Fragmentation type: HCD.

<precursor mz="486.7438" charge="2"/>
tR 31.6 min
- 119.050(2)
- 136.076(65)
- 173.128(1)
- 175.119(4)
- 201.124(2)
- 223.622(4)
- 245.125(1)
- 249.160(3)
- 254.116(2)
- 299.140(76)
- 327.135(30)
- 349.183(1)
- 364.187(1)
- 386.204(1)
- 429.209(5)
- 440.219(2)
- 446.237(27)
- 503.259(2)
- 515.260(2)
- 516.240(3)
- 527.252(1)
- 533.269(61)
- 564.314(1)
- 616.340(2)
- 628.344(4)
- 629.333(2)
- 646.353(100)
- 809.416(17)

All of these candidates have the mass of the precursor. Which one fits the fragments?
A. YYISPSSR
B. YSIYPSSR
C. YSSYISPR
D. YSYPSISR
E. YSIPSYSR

It is A, YYISPSSR. How many b and y ions does each candidate match? 10 for A, 7 for B, 2 for C, 2 for D and 3 for E.

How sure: very high, 99%
Identified fragments: 646.353 = y6, 299.140 = a2, 136.076 = immonium Y, 533.269 = y5, 327.135 = b2, 446.237 = y4, 809.416 = y7, 429.209 = y4-NH3, 628.344 = y6-H2O, 175.119 = y1, 223.622 = y4²⁺, 516.240 = y5-NH3, 201.124 = internal-IS, 515.260 = y5-H2O, 629.333 = y6-NH3, 440.219 = b3, 173.128 = internal-IS-CO, 364.187 = internal-YIS, 349.183 = y3, 527.252 = b4, 245.125 = y2-NH3